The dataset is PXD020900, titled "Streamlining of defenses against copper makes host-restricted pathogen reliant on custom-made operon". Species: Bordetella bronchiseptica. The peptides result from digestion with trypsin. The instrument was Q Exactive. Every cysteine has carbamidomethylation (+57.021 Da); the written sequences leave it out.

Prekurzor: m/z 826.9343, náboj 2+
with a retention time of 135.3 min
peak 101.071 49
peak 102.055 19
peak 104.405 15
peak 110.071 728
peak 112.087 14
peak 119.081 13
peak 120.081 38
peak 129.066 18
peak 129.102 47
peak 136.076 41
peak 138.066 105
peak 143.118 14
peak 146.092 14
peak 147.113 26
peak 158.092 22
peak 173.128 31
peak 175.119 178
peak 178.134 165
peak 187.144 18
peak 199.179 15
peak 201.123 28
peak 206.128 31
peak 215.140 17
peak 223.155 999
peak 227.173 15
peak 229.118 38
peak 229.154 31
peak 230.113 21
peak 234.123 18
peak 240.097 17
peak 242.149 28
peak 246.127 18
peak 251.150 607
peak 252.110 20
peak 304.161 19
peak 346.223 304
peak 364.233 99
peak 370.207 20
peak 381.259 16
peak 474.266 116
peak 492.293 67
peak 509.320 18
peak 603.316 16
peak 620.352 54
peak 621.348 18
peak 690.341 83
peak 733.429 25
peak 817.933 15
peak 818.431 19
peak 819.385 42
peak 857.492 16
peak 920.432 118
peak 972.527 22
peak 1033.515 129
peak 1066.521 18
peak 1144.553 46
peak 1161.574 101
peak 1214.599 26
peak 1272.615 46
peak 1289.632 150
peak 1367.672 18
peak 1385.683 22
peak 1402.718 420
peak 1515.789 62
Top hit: HILQQLTESEGLER [99%]
Elemental formula: C70H117N21O25 | Matched intensity: 84% | Bonds covered: 12 of 13 | Protein match: oxoglutarate dehydrogenase (succinyl-transferring) (sucA, A0ABR4RIU2) | Protein positions: 210-223 | Taxon: Bordetella bronchiseptica
Assignments: y1 = 175.119; y2 = 304.161; y4 = 474.266; y5 = 603.316; y6 = 690.341; y7 = 819.385; y8 = 920.432; y9 = 1033.515; y10 = 1161.574; y11 = 1289.632; y12 = 1402.718; y13 = 1515.789; b2 = 251.150; b3 = 364.233; b4 = 492.293; b5 = 620.352; b6 = 733.429; y1-NH3 = 158.092; y10-NH3 = 1144.553; y11-NH3 = 1272.615; y12-NH3 = 1385.683; b3-H2O = 346.223; a2 = 223.155; p-H2O 2+ = 817.933; int. LT-CO = 187.144; int. IL-CO = 199.179; int. LT = 215.140; int. IL = 227.173; int. LQ = 242.149; int. LQQ = 370.207; imm. Q = 101.071; imm. E = 102.055; imm. H = 110.071; imm. R-NH3 = 112.087; p-H2O 2+ isotope = 818.431